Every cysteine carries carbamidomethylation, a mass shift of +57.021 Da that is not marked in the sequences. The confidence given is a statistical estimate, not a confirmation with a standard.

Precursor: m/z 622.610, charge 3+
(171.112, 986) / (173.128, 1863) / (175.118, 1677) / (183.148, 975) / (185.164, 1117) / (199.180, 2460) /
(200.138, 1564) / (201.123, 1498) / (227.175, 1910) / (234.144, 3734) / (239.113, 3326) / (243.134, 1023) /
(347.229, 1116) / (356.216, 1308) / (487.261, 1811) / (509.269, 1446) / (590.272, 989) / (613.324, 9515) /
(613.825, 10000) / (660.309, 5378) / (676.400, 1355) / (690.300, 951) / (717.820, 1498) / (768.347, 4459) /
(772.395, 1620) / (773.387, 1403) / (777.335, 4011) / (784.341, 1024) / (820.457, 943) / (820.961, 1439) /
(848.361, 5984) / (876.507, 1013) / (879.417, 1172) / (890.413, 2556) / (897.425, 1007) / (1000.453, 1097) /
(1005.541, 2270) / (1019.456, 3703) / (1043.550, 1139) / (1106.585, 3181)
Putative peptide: GLCTDYRPSPEGWGDR [90%]
Calculated mass: 1864.8162 Da; Explained intensity: 23%; Measured neutral mass: 1864.808 Da; Stretches of unproven order: G1-L2, Y6-R7, P8-E11, G12-D15
Peak identities:
171.112 b_2
175.118 y_1
590.272 y_5
660.309 y_11^2
717.820 y_12^2
768.347 y_13^2
848.361 y_14^2
1000.453 y_9
Likely interfering peptide: HTESLESLLSK, charge 2, m/z 622.33; its peaks: y_2 234.144, b_2 239.113, y_3 347.229, b_7 784.341, y_8 876.507, b_8 897.425, y_9 1005.541, y_10 1106.585

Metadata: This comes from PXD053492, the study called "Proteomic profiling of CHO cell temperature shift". The sample derives from Cricetulus griseus. Experimental condition: strain: CHO-K1 (monoclonal antibody producing); material: cells; medium: SFM-II; treatment: 37 °C (no shift). The peptides result from digestion with trypsin. Setup: Orbitrap Eclipse, HCD.